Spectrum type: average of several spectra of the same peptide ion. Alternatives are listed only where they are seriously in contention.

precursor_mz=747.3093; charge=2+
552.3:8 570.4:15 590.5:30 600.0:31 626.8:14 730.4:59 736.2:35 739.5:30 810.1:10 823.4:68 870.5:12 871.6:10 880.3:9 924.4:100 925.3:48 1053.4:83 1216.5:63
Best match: NYYETSM(ox)WNNR
How sure: 0.60
Other possibilities: NYYETSMW(ox)NNR (prob. 0.40)
The fragments leave the site open.
From protein: DNA/RNA-binding protein ALBA2 (ALBA2, Q8IDN4)
Taxon: Plasmodium falciparum
Marked peaks (first sequence):
552.3 8 b4-H2O+
570.4 15 b4+
590.5 30 unassigned
600.0 31 unassigned
626.8 14 unassigned
730.4 59 unassigned
736.2 35 y5+
739.5 30 unassigned
810.1 10 unassigned
823.4 68 y6+
870.5 12 unassigned
871.6 10 unassigned
880.3 9 unassigned
924.4 100 y7+
925.3 48 y7+ M+1
1053.4 83 y8+
1216.5 63 y9+

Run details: The sample material stems from Plasmodium falciparum. Ion dissociation was performed by CID. Fragment masses are of low resolution, good to about 0.5 m/z.